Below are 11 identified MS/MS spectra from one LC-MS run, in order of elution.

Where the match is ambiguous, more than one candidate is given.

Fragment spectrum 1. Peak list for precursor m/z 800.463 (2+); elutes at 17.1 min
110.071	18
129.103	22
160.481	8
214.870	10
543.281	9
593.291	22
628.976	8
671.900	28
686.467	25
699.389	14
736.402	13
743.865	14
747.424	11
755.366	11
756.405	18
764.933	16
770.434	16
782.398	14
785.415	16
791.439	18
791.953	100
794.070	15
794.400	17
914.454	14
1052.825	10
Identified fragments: 686.467 is y(6)+, 671.900 is y(11)++, 736.402 is y(12)++ +E, 543.281 is b(4)+, 785.415 is b(6)+ +LE, 914.454 is b(7)+ +E, 699.389 is b(11)++, 747.424 is b(12)-NH3++, 791.953 is prec-NH3++
Top hit: KERELEEARKKLA
Match confidence: 99%
Elemental formula: C68H122N22O22 | Monoisotopic mass: 1598.9104 Da | Backbone bonds with an ion: 6 of 12 | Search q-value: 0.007

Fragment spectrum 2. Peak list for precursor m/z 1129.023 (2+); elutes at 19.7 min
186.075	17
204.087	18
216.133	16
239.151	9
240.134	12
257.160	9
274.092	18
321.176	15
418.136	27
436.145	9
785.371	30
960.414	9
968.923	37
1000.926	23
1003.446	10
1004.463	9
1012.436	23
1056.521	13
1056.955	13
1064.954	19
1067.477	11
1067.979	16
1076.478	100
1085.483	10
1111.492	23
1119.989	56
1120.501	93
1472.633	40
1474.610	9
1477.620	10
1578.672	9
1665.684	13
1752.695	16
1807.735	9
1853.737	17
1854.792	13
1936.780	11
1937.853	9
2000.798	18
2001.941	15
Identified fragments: 321.176 is y(3)+ +SKS, 785.371 is y(7)+, 1477.620 is y(13)+, 1578.672 is y(14)+ +T, 1665.684 is y(15)+ +S, 1000.926 is y(18)++ +FTS, 1064.954 is y(19)++ +Q, 257.160 is b(2)+ +KQ, 1472.633 is b(13)+, 968.923 is b(17)++, 1012.436 is b(18)++ +S, 1076.478 is b(19)++ +K, 216.133 is y(2)-H2O+, 239.151 is b(2)-H2O+, 240.134 is b(2)-NH3+, 960.414 is b(17)-NH3++, 1003.446 is b(18)-H2O++, 1067.477 is b(19)-H2O++, 1067.979 is b(19)-NH3++, 1119.989 is prec-H2O++, 1120.501 is prec-NH3++
Top hit: KQFTSSTSYNRGDSTFESKS
Match confidence: 90%
Elemental formula: C95H145N27O37 | Monoisotopic mass: 2256.0295 Da | Backbone bonds with an ion: 9 of 19 | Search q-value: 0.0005 | Protein: Fibrinogen alpha chain (FGA, P02671) | Location: 581-600

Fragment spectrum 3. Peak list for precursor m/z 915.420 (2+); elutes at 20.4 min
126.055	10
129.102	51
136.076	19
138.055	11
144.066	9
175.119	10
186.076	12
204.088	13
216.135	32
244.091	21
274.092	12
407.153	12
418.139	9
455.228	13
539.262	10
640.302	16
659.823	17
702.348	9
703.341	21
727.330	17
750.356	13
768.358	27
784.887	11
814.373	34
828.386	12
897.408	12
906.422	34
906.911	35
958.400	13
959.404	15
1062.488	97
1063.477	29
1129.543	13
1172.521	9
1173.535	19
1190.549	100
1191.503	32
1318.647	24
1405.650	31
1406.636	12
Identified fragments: 175.119 is y(1)+ +R, 539.262 is y(4)+ +SYN, 727.330 is y(6)+ +ST, 814.373 is y(7)+ +S, 1062.488 is y(9)+ +FT, 1318.647 is y(11)+ +KQ, 659.823 is y(11)++, 1405.650 is y(12)+ +S, 703.341 is y(12)++, 828.386 is y(14)++ +SY, 640.302 is b(6)+, 768.358 is b(7)+ +Q, 1190.549 is b(11)+, 1173.535 is y(10)-NH3+, 244.091 is b(3)-H2O+, 407.153 is b(4)-H2O+, 750.356 is b(7)-H2O+, 897.408 is b(8)-H2O+, 1172.521 is b(11)-H2O+, 906.422 is prec-H2O++, 906.911 is prec-NH3++, 216.135 is int. SK, 136.076 is Y immonium
Top hit: SSSYSKQFTSSTSYNR
Match confidence: 99%
Elemental formula: C77H116N22O30 | Monoisotopic mass: 1828.8228 Da | Backbone bonds with an ion: 10 of 15 | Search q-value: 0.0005 | Protein: Fibrinogen alpha chain (FGA, P02671) | Location: 576-591

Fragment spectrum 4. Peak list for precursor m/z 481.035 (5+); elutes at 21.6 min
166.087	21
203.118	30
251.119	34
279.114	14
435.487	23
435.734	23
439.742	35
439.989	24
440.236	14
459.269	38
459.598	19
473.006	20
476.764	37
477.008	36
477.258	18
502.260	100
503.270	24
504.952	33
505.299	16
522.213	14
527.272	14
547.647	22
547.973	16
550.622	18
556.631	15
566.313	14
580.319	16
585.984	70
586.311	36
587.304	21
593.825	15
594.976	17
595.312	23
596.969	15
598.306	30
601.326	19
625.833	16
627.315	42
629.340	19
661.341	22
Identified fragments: 502.260 is y(4)+, 601.326 is y(5)+ +V, 580.319 is y(10)++, 556.631 is y(14)+++, 594.976 is y(15)+++ +D, 627.315 is y(16)+++ +P, 279.114 is b(2)+ +FM, 251.119 is a(2)+, 595.312 is y(15)+++ iso1
Top hit: FMQDPDEEHLKKSSQVPRTE
Match confidence: 90%
Elemental formula: C102H161N29O36S | Monoisotopic mass: 2400.1380 Da | Backbone bonds with an ion: 7 of 19 | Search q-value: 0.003 | Protein: PDZ and LIM domain protein 7 (PDLIM7, Q9NR12) | Location: 178-197

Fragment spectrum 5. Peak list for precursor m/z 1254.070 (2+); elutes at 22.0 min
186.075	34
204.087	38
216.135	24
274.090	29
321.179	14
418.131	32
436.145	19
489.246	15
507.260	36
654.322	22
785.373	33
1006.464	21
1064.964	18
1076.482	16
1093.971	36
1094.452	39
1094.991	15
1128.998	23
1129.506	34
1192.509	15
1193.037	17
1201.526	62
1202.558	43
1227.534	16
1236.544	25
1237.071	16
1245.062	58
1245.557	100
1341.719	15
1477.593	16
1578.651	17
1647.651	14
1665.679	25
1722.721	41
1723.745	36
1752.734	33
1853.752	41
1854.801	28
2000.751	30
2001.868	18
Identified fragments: 321.179 is y(3)+ +SKS, 785.373 is y(7)+, 1227.534 is y(11)+, 1752.734 is y(16)+, 1064.964 is y(19)++ +QFT, 507.260 is b(4)+, 654.322 is b(5)+ +F, 1093.971 is b(19)++, 1201.526 is b(21)++ +SK, 216.135 is y(2)-H2O+, 489.246 is b(4)-H2O+, 1128.998 is b(20)-NH3++, 1193.037 is b(21)-NH3++, 1245.062 is prec-H2O++, 1245.557 is prec-NH3++, 1129.506 is b(20)-NH3++ iso1
Top hit: YSKQFTSSTSYNRGDSTFESKS
Match confidence: 90%
Elemental formula: C107H159N29O41 | Monoisotopic mass: 2506.1248 Da | Backbone bonds with an ion: 8 of 21 | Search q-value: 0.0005 | Protein: Fibrinogen alpha chain (FGA, P02671) | Location: 579-600

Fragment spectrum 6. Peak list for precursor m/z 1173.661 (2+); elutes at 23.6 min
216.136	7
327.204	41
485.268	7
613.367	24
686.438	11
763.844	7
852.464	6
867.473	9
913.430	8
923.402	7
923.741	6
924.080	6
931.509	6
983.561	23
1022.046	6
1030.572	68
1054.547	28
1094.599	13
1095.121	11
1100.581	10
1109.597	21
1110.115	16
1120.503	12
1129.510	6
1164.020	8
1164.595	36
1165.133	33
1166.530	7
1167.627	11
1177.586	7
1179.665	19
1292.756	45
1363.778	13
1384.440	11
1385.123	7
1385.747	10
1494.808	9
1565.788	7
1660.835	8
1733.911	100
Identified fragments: 686.438 is y(6)+, 983.561 is y(9)+ +PAE, 1179.665 is y(11)+ +PV, 1292.756 is y(12)+ +L, 1494.808 is y(14)+ +SD, 1733.911 is y(17)+ +PAA, 867.473 is y(17)++, 931.509 is y(18)++ +K, 1030.572 is y(20)++ +PT, 1094.599 is y(21)++ +K, 485.268 is b(5)+, 613.367 is b(6)+ +K, 1054.547 is b(11)+, 1167.627 is b(12)+ +L, 1363.778 is b(14)+ +PV, 1100.581 is b(22)++, 1022.046 is y(20)-NH3++, 1165.133 is prec-NH3++
Top hit: SAKPTKPAASDLPVPAEGVRNIK
Match confidence: 90%
Elemental formula: C103H176N30O32 | Monoisotopic mass: 2345.3067 Da | Backbone bonds with an ion: 10 of 22 | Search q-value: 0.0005 | Protein: Caldesmon (CALD1, Q05682) | Location: 691-713

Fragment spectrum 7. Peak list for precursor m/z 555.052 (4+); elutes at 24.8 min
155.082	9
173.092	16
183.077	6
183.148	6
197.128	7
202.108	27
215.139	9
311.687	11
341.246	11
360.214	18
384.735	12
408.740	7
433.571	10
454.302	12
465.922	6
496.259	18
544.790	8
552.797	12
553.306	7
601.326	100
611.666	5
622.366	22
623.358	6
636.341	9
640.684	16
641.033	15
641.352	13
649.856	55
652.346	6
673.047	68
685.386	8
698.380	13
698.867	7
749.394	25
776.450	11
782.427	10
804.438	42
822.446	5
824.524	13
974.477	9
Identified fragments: 496.259 is y(10)++, 552.797 is y(11)++ +I, 601.326 is y(12)++ +P, 649.856 is y(13)++ +P, 433.571 is y(13)+++, 698.380 is y(14)++ +P, 465.922 is y(14)+++, 782.427 is y(16)++ +PA, 640.684 is y(19)+++ +SLR, 673.047 is y(20)+++ +P, 822.446 is b(8)+, 974.477 is y(10)-NH3+, 183.077 is b(2)-H2O+, 636.341 is b(6)-H2O+, 804.438 is b(8)-H2O+, 173.092 is a(2)+, 622.366 is int. PSLRPA
Top hit: EAPSLRPAPPPISGGGYRARPA
Match confidence: 90%
Elemental formula: C98H157N31O28 | Monoisotopic mass: 2216.1814 Da | Backbone bonds with an ion: 8 of 21 | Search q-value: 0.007 | Protein: Fibrinogen beta chain (FGB, P02675) | Location: 55-76

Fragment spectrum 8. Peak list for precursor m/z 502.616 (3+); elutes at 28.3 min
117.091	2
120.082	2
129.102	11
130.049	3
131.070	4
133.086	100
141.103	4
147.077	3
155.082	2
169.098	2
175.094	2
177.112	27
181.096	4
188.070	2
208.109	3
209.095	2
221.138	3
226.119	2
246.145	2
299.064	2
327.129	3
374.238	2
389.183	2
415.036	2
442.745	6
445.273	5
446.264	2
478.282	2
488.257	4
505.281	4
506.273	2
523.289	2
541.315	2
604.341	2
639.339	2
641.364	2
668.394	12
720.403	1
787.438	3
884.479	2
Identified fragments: 147.077 is y(1)+ +Q, 246.145 is y(2)+ +V, 374.238 is y(3)+ +K, 445.273 is y(4)+ +A, 787.438 is y(8)+, 884.479 is y(9)+ +P, 442.745 is y(9)++, 226.119 is b(2)+ +QP, 523.289 is b(5)+ +PTV, 130.049 is y(1)-NH3+, 208.109 is b(2)-H2O+, 209.095 is b(2)-NH3+, 505.281 is b(5)-H2O+, 604.341 is b(6)-H2O+
Top hit: QPPTVVPGGDLAKVQ
Match confidence: 99%
Elemental formula: C67H112N18O21 | Monoisotopic mass: 1504.8249 Da | Backbone bonds with an ion: 8 of 14 | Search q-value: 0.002

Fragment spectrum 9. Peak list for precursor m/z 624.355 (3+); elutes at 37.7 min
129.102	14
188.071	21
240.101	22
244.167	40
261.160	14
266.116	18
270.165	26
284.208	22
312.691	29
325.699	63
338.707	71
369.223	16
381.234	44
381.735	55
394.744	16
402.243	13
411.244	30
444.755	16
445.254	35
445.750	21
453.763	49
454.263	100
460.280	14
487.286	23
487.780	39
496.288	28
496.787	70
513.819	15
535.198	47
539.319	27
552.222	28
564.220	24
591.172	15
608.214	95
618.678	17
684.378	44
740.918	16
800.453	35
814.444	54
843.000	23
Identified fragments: 244.167 is y(2)+ +PK, 843.000 is y(14)++, 684.378 is b(12)++, 740.918 is b(13)++ +L, 129.102 is y(1)-H2O+, 618.678 is prec-NH3+++
Top hit: GESNKIPRLRTDLFPK
Match confidence: 90%
Elemental formula: C83H139N25O24 | Monoisotopic mass: 1870.0425 Da | Backbone bonds with an ion: 4 of 15 | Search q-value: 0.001 | Protein: Serglycin (SRGN, P10124) | Location: 62-77

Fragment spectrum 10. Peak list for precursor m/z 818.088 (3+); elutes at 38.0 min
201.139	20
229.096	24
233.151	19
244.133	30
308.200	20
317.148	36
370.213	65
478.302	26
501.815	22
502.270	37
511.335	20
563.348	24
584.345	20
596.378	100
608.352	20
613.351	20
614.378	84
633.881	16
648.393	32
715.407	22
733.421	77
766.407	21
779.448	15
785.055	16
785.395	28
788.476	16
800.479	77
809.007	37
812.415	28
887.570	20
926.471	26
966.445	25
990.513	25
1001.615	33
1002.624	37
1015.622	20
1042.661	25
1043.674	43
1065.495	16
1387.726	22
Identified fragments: 233.151 is y(2)+ +TL, 887.570 is y(8)+, 1015.622 is y(9)+ +Q, 608.352 is y(11)++ +EA, 926.471 is y(17)++, 990.513 is y(18)++ +K, 966.445 is b(9)+, 1065.495 is b(10)+ +V, 812.415 is prec-NH3+++
Top hit: VGMGQKDSYVGDEAQSKRGILTL
Match confidence: 90%
Elemental formula: C104H174N30O36S | Monoisotopic mass: 2451.2428 Da | Backbone bonds with an ion: 8 of 22 | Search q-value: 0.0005

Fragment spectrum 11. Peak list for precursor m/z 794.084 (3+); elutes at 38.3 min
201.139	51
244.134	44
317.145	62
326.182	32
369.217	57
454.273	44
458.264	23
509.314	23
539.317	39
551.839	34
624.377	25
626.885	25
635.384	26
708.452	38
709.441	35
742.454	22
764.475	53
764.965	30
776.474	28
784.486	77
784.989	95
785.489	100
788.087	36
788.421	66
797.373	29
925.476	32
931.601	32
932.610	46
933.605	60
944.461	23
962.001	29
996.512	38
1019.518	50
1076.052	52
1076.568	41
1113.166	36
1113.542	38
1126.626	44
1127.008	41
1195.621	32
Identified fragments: 326.182 is y(3)+ +GLH, 797.373 is y(7)+, 925.476 is y(8)+ +K, 996.512 is y(9)+ +A, 1195.621 is y(11)+ +AQ, 962.001 is y(17)++, 1019.518 is y(18)++ +D, 1076.052 is y(19)++ +I, 458.264 is b(4)+, 944.461 is b(8)+, 788.087 is prec-H2O+++, 788.421 is prec-NH3+++
Top hit: KTIDDLEEKLAQAKEENVGLH
Match confidence: 90%
Elemental formula: C102H170N28O37 | Monoisotopic mass: 2379.2282 Da | Backbone bonds with an ion: 9 of 20 | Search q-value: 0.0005 | Protein: Tropomyosin alpha-4 chain (TPM4, P67936) | Location: 215-235

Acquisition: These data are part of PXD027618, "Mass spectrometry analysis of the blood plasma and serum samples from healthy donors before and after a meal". The analysed material came from Homo sapiens. Serum mixed with guanidine hydrochloride; peptides separated from proteins by 10 kDa ultrafiltration; desalted on C18 SPE; nano-LC-MS/MS on Q Exactive HF, label-free. Sample details: material: blood serum; clinical group: healthy; extract: endogenous peptides (below 10 kDa ultrafiltrate, C18 desalted). Data were acquired on peptides that had not been treated with a protease. For these measurements the instrument was Q Exactive HF.